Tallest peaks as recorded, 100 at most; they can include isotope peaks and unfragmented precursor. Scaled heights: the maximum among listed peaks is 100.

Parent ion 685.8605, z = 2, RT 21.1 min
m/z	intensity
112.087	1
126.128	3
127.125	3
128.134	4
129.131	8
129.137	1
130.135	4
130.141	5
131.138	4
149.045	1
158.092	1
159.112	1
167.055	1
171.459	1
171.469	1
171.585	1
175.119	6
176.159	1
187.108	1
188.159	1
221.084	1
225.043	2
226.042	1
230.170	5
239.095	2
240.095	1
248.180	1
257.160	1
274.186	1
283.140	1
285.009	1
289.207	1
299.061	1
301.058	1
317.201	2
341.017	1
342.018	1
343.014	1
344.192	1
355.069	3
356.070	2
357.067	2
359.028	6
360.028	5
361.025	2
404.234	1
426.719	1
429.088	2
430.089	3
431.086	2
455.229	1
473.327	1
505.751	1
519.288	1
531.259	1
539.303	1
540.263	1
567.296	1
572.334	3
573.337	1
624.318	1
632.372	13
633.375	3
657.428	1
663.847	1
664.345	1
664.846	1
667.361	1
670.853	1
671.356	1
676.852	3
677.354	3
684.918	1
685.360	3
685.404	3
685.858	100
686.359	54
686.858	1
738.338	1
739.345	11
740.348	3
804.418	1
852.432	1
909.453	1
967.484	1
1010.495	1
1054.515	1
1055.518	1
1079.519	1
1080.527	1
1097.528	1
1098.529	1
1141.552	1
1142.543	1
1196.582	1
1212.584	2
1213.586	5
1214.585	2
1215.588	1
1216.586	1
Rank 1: [+229.1629]-SSYGDLGTSVR (prob. 99%)
Elemental formula: C55[13C]4H96N15[15N]O21
Calculated mass: 1369.7040 Da
Backbone bonds with an ion: 10 of 10
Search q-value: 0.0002
Source protein: Flagellin (DQK91_00320, A0A6P1ZKT9)
Protein's organism: Oceanidesulfovibrio marinus
Precursor neutral mass: 1369.706 Da
Residues whose order the peaks leave open: none
Fragment annotation: 175.119 -> y(1) | 274.186 -> y(2) | 519.288 -> y(5) | 632.372 -> y(6) | 804.418 -> y(8) | 967.484 -> y(9) | 1054.515 -> y(10) | 317.201 -> b(1) | 404.234 -> b(2) | 567.296 -> b(3) | 624.318 -> b(4) | 739.345 -> b(5) | 852.432 -> b(6) | 909.453 -> b(7) | 1010.495 -> b(8) | 1097.528 -> b(9) | 158.092 -> y(1)-NH3 | 257.160 -> y(2)-NH3 | 344.192 -> y(3)-NH3 | 1079.519 -> b(9)-H2O | 289.207 -> a(1) | 539.303 -> a(3) | 676.852 -> prec-H2O^2+ | 685.858 -> prec^2+ | 159.112 -> internal SV-CO | 187.108 -> internal SV | 112.087 -> imm R-NH3 | 230.170 -> cleaved tag | 126.128 -> reporter ion | 127.125 -> reporter ion | 128.134 -> reporter ion | 129.131 -> reporter ion | 129.137 -> reporter ion | 130.135 -> reporter ion | 130.141 -> reporter ion | 131.138 -> reporter ion | 633.375 -> y(6) M+1 | 677.354 -> prec-H2O^2+ M+1 | 686.359 -> prec^2+ M+1 | 686.858 -> prec^2+ M+2 | 740.348 -> b(5) M+1 | 1055.518 -> y(10) M+1 | 1080.527 -> b(9)-H2O M+1 | 1098.529 -> b(9) M+1

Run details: The sample was obtained from Oceanidesulfovibrio marinus. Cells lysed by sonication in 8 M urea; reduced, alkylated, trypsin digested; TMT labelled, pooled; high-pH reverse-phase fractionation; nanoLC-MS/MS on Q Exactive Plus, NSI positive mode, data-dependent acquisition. Experimental condition: run type: fraction series; strain: CS1; material: cells. Digest: trypsin. Spectra were acquired by HCD fragmentation; the instrument was Q Exactive Plus.